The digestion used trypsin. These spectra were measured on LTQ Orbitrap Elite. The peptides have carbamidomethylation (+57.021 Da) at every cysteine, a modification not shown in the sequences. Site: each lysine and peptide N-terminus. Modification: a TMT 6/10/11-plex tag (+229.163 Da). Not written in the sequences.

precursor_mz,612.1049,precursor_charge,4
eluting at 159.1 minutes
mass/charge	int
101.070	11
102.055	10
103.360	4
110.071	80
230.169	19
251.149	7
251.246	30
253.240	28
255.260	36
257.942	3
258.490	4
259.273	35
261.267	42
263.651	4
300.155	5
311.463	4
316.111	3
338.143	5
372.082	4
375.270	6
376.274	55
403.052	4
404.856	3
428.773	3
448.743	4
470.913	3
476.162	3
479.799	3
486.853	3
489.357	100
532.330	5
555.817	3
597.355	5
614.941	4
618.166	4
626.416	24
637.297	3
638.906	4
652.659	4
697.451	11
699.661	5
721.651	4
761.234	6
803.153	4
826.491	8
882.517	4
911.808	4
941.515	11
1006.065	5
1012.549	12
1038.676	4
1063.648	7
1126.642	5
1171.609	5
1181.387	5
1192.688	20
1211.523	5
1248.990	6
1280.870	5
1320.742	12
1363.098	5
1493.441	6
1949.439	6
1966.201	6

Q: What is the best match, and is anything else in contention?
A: KESFLEQIADEAHLK
Match probability: 0.99

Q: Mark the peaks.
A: 101.070 -> Imm-Q, 102.055 -> Imm-E, 110.071 -> Imm-H, 230.169 -> tag ion, 251.149 -> internal-HL, 300.155 -> internal-IAD, 316.111 -> internal-ADE, 338.143 -> internal-EAH, 376.274 -> y1, 489.357 -> y2, 532.330 -> b5²⁺, 626.416 -> y3, 697.451 -> y4, 826.491 -> y5, 941.515 -> y6, 1012.549 -> y7, 1063.648 -> b5, 1192.688 -> b6, 1320.742 -> b7

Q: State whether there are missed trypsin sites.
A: The chain stayed uncut after K1, which makes 1.

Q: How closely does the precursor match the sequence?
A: Calculated m/z: 612.1044; error: +0.9 ppm.